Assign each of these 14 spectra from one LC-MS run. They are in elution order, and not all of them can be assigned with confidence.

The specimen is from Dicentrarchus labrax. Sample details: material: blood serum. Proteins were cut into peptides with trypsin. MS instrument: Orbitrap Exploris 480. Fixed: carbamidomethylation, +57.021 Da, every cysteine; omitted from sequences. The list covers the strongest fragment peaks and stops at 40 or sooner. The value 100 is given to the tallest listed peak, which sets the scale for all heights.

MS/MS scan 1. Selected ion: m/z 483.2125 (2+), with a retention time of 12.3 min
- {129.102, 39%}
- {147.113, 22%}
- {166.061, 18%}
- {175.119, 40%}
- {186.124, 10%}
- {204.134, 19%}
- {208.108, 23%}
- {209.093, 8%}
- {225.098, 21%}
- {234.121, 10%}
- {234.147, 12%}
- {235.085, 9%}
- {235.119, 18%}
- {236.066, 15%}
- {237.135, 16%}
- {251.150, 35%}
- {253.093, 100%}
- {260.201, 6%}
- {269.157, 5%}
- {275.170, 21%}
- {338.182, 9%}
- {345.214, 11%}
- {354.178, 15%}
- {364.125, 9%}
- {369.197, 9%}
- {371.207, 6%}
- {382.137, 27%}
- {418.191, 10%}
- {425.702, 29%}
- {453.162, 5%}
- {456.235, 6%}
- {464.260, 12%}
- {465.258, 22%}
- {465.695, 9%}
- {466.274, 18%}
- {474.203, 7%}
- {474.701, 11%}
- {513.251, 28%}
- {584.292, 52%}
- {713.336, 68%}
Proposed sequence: DHEAGSGHR
Confidence in the match: secure
Precursor error: -0.7 ppm
Identified fragments: y1 at 175.119, a2 at 225.098, b2-H2O at 235.085, b2 at 253.093, b3-H2O at 364.125, y3 at 369.197, b3 at 382.137, y8^2+ at 425.702, y4 at 456.235, parent-H2O^2+ at 474.203, parent-NH3^2+ at 474.701, y5 at 513.251, y6 at 584.292, y7 at 713.336

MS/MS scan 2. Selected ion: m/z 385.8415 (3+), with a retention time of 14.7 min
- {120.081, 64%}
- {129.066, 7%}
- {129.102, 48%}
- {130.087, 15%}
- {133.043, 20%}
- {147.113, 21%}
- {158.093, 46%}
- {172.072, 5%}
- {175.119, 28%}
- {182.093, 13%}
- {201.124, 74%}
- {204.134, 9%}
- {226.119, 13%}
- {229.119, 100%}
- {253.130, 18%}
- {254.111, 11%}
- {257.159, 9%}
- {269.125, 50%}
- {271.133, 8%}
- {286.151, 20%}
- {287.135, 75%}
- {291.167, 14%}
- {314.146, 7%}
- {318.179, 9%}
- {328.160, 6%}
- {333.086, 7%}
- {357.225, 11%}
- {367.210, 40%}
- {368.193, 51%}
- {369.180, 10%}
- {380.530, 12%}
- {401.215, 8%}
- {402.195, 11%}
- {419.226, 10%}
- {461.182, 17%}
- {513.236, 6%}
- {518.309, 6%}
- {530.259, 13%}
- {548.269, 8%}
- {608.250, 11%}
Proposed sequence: KN(+0.98)GCFEQSGK
Confidence in the match: probable
Precursor error: +0.0 ppm
Identified fragments: Imm-F at 120.081, y1-H2O at 129.102, y1-NH3 at 130.087, Imm-C(cam) at 133.043, y1 at 147.113, y2 at 204.134, b2-H2O at 226.119, y3 at 291.167, int(N(+0.98)GC) at 333.086, y4-H2O at 401.215, y4-NH3 at 402.195, y4 at 419.226, b4 at 461.182, y5-H2O at 530.259, y5 at 548.269, b5 at 608.250

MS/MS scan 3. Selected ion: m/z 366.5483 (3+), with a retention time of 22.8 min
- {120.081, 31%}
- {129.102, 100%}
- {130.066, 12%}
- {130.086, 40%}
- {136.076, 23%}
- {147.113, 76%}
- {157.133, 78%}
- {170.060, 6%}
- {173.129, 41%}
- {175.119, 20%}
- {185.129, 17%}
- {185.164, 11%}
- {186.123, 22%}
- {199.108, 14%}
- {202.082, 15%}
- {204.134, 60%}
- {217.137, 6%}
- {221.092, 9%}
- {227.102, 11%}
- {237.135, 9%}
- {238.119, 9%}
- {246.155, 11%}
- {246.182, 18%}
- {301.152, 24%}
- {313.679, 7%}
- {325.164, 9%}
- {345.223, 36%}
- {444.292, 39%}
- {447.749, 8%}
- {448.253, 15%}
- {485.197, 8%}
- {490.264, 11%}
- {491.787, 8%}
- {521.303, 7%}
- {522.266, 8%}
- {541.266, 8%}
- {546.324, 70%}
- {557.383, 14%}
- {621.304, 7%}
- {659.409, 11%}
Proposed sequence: PEEGKLVVAR
Confidence in the match: secure
Precursor error: -0.9 ppm
Identified fragments: y1 at 175.119, a2 at 199.108, b2 at 227.102, y2 at 246.155, y3 at 345.223, y4 at 444.292, y9-H2O^2+ at 491.787, b5 at 541.266, y5 at 557.383

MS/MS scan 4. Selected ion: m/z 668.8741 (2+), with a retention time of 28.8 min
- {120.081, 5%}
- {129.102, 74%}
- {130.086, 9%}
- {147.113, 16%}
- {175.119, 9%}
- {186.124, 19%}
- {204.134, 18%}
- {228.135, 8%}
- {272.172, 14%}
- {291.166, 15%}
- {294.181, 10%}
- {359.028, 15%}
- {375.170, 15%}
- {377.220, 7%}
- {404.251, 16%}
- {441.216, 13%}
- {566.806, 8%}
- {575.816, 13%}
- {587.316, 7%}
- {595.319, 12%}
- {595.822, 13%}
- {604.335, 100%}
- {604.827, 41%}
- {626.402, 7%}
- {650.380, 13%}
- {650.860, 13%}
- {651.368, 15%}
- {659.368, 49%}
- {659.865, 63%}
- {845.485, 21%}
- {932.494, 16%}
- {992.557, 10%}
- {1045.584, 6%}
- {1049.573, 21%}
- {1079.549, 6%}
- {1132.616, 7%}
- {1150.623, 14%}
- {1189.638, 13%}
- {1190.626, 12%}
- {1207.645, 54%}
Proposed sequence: KGTGFGIRDLSGK at M+1
Confidence in the match: secure
Identified fragments: Imm-F at 120.081, y1-H2O at 129.102, y1-NH3 at 130.086, y1 at 147.113, b2 at 186.124, y2 at 204.134, y3 at 291.166, y4 at 404.251, b11^2+ at 566.806, y11^2+ at 575.816, b12^2+ at 595.319, b12^2+ isotope at 595.822, parent-H2O^2+ at 659.368, parent-NH3^2+ at 659.865, y8 at 845.485, b9 at 932.494, y9 at 992.557, b10 at 1045.584, y10 at 1049.573, b11 at 1132.616, y11 at 1150.623, b12 at 1189.638, y12-NH3 at 1190.626, y12 at 1207.645

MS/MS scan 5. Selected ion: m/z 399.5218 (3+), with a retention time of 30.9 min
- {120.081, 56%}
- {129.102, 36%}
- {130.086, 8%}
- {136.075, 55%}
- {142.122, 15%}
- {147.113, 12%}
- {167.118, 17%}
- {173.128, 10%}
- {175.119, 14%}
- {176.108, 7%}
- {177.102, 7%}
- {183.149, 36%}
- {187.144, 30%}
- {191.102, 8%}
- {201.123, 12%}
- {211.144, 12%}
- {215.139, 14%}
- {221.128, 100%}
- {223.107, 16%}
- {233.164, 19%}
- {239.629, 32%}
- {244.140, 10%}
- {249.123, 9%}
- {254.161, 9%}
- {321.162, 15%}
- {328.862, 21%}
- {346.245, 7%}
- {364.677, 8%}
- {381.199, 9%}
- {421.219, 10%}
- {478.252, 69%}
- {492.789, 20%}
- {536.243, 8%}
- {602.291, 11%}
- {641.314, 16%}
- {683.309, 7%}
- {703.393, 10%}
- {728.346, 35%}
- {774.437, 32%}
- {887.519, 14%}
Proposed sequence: no reliable match

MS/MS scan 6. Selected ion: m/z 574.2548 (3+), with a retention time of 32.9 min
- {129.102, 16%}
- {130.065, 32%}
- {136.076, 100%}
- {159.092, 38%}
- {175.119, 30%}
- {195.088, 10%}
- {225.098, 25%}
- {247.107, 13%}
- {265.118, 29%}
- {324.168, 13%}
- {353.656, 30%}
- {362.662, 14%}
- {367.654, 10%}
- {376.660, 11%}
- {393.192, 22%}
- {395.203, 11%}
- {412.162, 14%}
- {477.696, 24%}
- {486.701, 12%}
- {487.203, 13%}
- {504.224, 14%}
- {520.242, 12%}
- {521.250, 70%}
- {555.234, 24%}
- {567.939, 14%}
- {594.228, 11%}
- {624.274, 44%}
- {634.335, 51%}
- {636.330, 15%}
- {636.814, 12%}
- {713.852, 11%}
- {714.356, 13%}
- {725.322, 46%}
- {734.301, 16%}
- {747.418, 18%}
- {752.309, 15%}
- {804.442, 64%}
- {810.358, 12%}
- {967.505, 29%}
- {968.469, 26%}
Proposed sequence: VEHQESKCSNVCSR at M+1
Confidence in the match: outside chance
Lower-ranked matches: GAENQGPSGASGSTSSNGR - outside chance; VEHQESKCSN(+0.98)VCSR - outside chance
Identified fragments, taking the likeliest candidate: y1 at 175.119, y4-NH3 at 504.224, y4 at 521.250

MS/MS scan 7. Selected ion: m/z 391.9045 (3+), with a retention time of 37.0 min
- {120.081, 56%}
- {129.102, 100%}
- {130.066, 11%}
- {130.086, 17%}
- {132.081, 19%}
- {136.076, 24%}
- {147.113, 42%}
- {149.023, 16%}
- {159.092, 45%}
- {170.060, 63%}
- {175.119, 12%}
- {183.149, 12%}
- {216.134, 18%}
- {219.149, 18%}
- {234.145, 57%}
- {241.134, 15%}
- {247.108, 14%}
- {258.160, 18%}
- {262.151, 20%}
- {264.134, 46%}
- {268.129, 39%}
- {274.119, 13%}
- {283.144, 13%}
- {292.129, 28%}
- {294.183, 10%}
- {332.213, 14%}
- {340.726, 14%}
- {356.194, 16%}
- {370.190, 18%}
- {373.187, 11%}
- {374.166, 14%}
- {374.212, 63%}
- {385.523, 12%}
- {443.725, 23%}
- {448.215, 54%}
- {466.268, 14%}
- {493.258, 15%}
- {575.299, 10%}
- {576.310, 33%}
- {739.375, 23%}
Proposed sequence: KVGGALT(-18.01)VTAFK
Confidence in the match: outside chance
Identified fragments: Imm-F at 120.081, y1-H2O at 129.102, y1-NH3 at 130.086, y1 at 147.113, y2 at 294.183, y4 at 466.268

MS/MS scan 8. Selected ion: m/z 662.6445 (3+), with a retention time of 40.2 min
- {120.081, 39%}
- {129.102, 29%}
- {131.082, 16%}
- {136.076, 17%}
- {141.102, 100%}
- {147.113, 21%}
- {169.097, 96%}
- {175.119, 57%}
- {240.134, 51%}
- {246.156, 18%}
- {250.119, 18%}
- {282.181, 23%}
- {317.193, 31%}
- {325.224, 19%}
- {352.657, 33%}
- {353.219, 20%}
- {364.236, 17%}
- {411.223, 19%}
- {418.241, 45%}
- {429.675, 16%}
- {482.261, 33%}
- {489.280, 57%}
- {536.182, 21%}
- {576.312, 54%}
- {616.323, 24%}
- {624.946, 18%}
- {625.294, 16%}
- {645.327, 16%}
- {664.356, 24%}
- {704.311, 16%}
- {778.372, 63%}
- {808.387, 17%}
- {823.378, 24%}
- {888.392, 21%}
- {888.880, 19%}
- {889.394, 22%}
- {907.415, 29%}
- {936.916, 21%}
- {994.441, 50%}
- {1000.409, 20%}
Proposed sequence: IPMGHIHSITNDCDFTK
Confidence in the match: favoured
Identified fragments: Imm-F at 120.081, y1-H2O at 129.102, y1 at 147.113, y15^2+ at 888.392, y16^2+ at 936.916, y8 at 1000.409

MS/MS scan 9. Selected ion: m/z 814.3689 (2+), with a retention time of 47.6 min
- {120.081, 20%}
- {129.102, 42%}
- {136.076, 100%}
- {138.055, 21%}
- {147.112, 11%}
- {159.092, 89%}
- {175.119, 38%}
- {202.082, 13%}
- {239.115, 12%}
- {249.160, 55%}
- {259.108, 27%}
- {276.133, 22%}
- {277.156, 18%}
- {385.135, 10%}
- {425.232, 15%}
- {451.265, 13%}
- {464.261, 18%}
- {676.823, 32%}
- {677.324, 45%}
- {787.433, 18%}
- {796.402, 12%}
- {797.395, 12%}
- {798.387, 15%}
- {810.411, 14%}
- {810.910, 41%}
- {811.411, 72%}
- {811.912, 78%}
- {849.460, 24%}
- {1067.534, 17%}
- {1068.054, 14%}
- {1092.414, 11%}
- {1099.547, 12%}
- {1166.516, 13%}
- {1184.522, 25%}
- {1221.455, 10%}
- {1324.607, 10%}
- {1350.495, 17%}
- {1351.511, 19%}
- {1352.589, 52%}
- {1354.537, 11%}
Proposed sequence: HTIVSENSDGSGPAWA
Confidence in the match: favoured
Identified fragments: Imm-W at 159.092, int(GSG) at 202.082, b2 at 239.115, y2 at 276.133, b4 at 451.265, b12-H2O at 1166.516, b12 at 1184.522, a14 at 1324.607, b14 at 1352.589

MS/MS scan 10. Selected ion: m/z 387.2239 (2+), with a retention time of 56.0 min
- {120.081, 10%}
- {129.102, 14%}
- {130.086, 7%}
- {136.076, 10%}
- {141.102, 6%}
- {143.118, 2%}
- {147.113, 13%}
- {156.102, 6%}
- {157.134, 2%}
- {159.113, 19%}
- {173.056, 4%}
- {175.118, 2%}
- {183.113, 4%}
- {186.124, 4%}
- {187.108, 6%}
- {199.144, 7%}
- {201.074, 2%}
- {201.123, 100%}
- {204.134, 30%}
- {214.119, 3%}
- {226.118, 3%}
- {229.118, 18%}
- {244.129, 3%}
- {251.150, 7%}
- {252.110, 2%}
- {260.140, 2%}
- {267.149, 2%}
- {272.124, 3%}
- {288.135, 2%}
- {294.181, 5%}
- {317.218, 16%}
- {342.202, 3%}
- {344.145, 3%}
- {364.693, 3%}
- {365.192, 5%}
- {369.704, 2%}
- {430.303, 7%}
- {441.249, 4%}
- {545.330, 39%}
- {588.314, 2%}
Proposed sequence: DLDILGK
Confidence in the match: secure
Precursor error: +0.2 ppm
Identified fragments: y1-H2O at 129.102, y1-NH3 at 130.086, y1 at 147.113, y2-H2O at 186.124, y2-NH3 at 187.108, a2 at 201.123, y2 at 204.134, b2 at 229.118, y3 at 317.218, int(LDI) at 342.202, b3 at 344.145, y4 at 430.303, y5 at 545.330

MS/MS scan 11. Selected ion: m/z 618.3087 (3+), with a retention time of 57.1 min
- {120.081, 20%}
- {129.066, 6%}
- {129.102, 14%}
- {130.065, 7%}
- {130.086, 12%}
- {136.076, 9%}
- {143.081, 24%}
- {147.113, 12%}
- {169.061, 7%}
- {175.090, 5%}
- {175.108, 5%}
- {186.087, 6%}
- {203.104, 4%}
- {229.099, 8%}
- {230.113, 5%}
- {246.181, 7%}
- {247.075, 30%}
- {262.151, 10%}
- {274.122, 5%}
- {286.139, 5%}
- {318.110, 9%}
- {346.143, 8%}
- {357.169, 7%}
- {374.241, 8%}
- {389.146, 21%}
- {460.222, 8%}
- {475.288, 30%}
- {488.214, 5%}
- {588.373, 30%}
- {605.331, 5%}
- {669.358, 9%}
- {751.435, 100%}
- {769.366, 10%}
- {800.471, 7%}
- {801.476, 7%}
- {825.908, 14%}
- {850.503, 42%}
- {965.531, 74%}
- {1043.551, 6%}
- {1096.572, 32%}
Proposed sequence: TTLDQIRDSEFAVN(+0.98)SR
Confidence in the match: outside chance
Lower-ranked matches: TTLDQ(+0.98)IRDSEFAVNSR - outside chance
Identified fragments, taking the likeliest candidate: Imm-F at 120.081, a2 at 175.108, b2 at 203.104, y4-NH3^2+ at 230.113, y2 at 262.151, y13^2+ at 769.366, y14^2+ at 825.908

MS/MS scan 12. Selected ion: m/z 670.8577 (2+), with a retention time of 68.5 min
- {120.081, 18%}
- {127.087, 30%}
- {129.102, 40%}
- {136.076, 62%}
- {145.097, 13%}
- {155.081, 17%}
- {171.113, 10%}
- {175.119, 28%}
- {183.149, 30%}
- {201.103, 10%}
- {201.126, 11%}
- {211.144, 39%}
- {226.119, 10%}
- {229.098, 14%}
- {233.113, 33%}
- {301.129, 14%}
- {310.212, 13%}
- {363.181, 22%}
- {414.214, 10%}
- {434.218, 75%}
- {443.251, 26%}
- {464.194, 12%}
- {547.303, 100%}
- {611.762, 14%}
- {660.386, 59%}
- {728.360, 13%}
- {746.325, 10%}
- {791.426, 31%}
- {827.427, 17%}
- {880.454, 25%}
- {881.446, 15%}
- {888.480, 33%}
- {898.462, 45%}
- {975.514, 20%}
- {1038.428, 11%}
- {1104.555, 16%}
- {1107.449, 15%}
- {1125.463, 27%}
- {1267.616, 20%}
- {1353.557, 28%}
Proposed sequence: VATGLGQEAAPLVD
Confidence in the match: favoured
Identified fragments: b2 at 171.113, y2 at 233.113, y4 at 443.251, b9 at 827.427, b10-H2O at 880.454, b10 at 898.462

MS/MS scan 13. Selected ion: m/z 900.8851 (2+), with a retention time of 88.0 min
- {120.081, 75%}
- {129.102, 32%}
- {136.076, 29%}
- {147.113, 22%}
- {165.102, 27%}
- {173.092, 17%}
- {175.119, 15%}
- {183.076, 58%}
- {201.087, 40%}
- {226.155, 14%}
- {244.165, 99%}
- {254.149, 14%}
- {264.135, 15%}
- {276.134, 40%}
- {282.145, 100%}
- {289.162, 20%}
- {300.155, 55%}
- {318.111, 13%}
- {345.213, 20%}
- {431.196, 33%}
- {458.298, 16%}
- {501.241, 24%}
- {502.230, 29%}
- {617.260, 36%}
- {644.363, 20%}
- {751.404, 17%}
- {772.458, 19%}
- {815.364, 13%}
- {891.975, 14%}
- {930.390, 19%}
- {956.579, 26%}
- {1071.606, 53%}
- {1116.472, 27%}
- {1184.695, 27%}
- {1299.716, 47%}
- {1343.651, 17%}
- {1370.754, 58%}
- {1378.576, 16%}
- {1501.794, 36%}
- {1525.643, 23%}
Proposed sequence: no peptide assigned

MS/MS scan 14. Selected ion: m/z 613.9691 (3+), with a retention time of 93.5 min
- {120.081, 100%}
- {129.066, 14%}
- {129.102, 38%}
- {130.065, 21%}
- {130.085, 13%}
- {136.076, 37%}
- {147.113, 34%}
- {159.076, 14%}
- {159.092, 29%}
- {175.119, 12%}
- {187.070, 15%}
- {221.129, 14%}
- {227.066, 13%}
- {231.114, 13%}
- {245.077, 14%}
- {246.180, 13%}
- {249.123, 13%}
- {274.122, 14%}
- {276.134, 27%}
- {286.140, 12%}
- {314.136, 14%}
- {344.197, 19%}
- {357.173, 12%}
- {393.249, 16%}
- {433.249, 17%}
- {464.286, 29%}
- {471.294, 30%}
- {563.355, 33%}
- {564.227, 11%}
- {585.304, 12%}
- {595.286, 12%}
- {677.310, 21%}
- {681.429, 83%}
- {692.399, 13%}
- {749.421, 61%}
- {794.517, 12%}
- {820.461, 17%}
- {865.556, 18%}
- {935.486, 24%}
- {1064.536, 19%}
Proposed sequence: GAFQCLVEDAGEVAFVK
Confidence in the match: secure
Precursor error: -1.0 ppm
Identified fragments: Imm-F at 120.081, b2 at 129.066, y1-H2O at 129.102, y1-NH3 at 130.085, y1 at 147.113, int(DA-CO) at 159.076, int(DA) at 187.070, int(ED-H2O) at 227.066, int(ED) at 245.077, y2 at 246.180, int(CL) at 274.122, b3 at 276.134, int(GEV) at 286.140, y3 at 393.249, y4 at 464.286, y5 at 563.355, b5 at 564.227, b6 at 677.310, y6 at 692.399, y7 at 749.421, y8 at 820.461, y9 at 935.486, y10 at 1064.536